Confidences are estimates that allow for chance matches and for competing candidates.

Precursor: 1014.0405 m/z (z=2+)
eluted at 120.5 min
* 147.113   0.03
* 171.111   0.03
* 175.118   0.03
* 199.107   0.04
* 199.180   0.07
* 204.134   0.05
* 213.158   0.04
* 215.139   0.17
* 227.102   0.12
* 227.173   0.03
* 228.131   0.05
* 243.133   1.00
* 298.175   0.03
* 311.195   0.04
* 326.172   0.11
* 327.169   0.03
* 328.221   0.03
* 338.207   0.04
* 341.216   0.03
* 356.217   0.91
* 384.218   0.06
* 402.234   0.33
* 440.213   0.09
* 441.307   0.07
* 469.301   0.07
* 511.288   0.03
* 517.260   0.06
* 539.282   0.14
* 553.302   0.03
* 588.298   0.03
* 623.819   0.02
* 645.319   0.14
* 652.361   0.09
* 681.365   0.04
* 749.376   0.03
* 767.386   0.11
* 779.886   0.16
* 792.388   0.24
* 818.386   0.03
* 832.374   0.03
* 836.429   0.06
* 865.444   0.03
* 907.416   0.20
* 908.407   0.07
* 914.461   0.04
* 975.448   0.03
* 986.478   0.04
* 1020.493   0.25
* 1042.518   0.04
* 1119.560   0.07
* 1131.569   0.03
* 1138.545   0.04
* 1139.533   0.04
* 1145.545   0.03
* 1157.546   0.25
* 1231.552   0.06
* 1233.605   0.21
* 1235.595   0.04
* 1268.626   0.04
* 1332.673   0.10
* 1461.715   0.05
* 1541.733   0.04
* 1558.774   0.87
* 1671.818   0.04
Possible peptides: {"LELLPEVNVLDFGADPTGK": "secure, 99%"}
Mods: none
Molecular formula: C92H147N21O30
Precursor error: +2.1 ppm
Intensity explained: 82%
Backbone bonds with an ion: 16 of 18
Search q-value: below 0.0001
Neutral mass: 2026.066 Da
Order taken from the database: L1-E2, P16-T17
Annotated peaks: y(1) = 147.113; y(2) = 204.134; y(4) = 402.234; y(5) = 517.260; y(6) = 588.298; y(7) = 645.319; y(8) = 792.388; y(9) = 907.416; y(10) = 1020.493; y(11) = 1119.560; y(12) = 1233.605; y(13) = 1332.673; y(14) = 1461.715; y(15) = 1558.774; y(15)++ = 779.886; y(16)++ = 836.429; b(2) = 243.133; b(3) = 356.217; b(4) = 469.301; y(4)-H2O = 384.218; y(15)-NH3 = 1541.733; b(3)-H2O = 338.207; a(2) = 215.139; a(3) = 328.221; a(4) = 441.307; int. PT-CO = 171.111; int. PT = 199.107; int. LL-CO = 199.180; int. VL = 213.158; int. PE = 227.102; int. LL = 227.173; int. PEV = 326.172; int. PEVN = 440.213; int. PEVNV = 539.282; int. PEVNVL = 652.361

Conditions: The sample material stems from Bacillus atrophaeus ATCC 9372. The sample: strain: ATCC 9372; material: spores; extract: SDS-PAGE single band, trypsin digest. Digestion of the proteins employed trypsin. The instrument in this experiment was Q Exactive HF.